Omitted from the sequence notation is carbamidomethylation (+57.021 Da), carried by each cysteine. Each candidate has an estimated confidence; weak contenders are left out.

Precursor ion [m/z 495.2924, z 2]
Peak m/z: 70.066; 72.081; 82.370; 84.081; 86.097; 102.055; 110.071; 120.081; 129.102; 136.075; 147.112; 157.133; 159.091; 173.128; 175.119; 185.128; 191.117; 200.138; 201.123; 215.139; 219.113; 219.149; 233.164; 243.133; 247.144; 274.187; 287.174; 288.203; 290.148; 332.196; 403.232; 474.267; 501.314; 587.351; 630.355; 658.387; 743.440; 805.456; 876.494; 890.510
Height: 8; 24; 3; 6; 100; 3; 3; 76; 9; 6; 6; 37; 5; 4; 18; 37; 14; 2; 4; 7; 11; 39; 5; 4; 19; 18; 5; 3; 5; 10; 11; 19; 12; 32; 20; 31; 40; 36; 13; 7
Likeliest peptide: IAFALAEVR
Chance of being right: 99%
Also possible: none close
Modifications: none
Formula: C46H76N12O12
Observed mass: 988.570 Da
Stretches of unproven order: none
Assignments:
- 72.081: Imm-V
- 86.097: Imm-L/I
- 102.055: Imm-E
- 120.081: Imm-F
- 157.133: a2
- 175.119: y1
- 185.128: b2
- 191.117: int AF-CO
- 219.113: int AF
- 274.187: y2
- 290.148: int AFA
- 332.196: b3
- 403.232: b4
- 474.267: y4
- 587.351: b6
- 658.387: y6
- 805.456: y7
- 876.494: y8
Likely interfering peptide: VFLENVIR (2+, m/z 495.29): b2 247.144, y2 288.203, y4 501.314, y5 630.355, y6 743.440, y7 890.510

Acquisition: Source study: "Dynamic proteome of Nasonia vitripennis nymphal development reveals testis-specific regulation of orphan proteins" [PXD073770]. The biological material was derived from Nasonia vitripennis. Digest: trypsin. Tandem mass spectra were obtained on Q Exactive HF.